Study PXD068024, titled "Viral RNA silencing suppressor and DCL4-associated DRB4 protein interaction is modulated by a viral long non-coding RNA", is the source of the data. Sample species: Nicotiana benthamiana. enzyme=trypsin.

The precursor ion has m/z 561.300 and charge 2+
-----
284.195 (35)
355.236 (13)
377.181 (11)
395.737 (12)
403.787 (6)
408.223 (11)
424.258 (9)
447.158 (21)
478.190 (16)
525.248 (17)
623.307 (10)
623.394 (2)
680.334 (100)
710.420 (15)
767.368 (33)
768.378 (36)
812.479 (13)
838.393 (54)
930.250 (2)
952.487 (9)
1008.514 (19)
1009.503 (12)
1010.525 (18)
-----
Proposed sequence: LGLASGVFDSR
Certainty: very strong, 99%
PTMs: none; Share of listed intensity explained: 60%; Cleavages seen: 6 of 10; Stretches of unproven order: G2-L3, V7-F8, D9-R11
Peak labels: 284.195: b3, 355.236: b4, 377.181: y3, 424.258: b5-H2O, 623.307: y5, 680.334: y6, 767.368: y7, 838.393: y8, 1008.514: y10